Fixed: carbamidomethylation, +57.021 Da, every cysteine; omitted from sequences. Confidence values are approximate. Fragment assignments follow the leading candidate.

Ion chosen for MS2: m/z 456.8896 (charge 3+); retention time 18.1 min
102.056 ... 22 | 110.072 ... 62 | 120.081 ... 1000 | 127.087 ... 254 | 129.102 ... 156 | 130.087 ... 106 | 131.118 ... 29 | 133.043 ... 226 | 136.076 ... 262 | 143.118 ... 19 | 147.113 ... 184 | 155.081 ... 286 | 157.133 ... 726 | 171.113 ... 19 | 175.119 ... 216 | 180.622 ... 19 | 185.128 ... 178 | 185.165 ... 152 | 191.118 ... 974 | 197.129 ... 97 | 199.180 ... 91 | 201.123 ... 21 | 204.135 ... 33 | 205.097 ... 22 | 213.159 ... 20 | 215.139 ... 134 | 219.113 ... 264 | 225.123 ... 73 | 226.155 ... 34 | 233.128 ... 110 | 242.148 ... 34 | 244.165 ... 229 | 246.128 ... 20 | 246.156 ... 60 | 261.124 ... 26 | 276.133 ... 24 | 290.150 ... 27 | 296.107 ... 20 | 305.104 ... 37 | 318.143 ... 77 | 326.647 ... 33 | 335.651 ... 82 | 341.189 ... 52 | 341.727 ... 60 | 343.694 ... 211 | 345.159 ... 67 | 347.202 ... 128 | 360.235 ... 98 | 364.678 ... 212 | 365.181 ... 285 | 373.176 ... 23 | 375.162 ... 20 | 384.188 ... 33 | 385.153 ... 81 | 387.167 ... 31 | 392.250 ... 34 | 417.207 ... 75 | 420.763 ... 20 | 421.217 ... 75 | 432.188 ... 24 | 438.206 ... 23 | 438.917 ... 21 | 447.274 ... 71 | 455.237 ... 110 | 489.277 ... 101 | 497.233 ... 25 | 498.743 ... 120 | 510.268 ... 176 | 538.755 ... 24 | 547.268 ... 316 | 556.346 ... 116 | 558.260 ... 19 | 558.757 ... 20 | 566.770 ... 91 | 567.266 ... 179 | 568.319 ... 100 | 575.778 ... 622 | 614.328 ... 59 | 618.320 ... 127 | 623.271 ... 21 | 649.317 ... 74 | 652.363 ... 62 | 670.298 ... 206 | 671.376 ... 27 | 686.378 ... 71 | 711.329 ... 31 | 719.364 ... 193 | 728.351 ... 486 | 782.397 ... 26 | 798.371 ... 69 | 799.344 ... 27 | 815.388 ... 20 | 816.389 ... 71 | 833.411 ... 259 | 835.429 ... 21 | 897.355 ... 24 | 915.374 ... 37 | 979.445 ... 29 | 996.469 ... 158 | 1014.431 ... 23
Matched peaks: 175.119 (y1 +R), 360.235 (y3 +GK), 180.622 (y3++), 489.277 (y4 +E), 618.320 (y5 +E), 719.364 (y6 +T), 833.411 (y7 +N), 417.207 (y7++), 996.469 (y8 +Y), 498.743 (y8++), 547.268 (y9++ +P), 365.181 (y9+++), 575.778 (y10++ +G), 384.188 (y10+++), 649.317 (y11++ +F), 219.113 (b2 +AF), 276.133 (b3 +G), 815.388 (y7-H2O), 816.389 (y7-NH3), 979.445 (y8-NH3), 538.755 (y9-NH3++), 566.770 (y10-H2O++), 567.266 (y10-NH3++), 191.118 (a2), 127.087 (int GP-CO), 155.081 (int GP), 205.097 (int FG), 233.128 (int PY-CO), 261.124 (int PY), 318.143 (int GPY), 432.188 (int GPYN), 102.056 (immonium E), 120.081 (immonium F), 136.076 (immonium Y)
Proposed peptide: AFGPYNTEEGKR
Confidence: confident
PTMs: none
From protein: Vitellogenin (PSYICH_LOCUS4159, A0A9P0GA57)
Species: Psylliodes chrysocephalus
Precursor neutral mass: 1367.647 Da
Residues the ladder does not order: G10-K11

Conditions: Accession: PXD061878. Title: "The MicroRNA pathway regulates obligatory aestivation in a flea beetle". The material is from Psylliodes chrysocephalus. The study asks whether the microRNA pathway regulates obligatory summer dormancy (aestivation) in the cabbage stem flea beetle. Female adults fed dsRNA against Dicer-1 and Drosha, or control dsRNA against GFP, were sampled before aestivation (5 days) and during aestivation (15 days), with controls also at 30 days. Whole-body proteomes were compared by label-free quantification. Sample conditions: material: whole body, adult females (pool of 4). Proteins were digested with trypsin. Instrument: Q Exactive; fragmentation: HCD.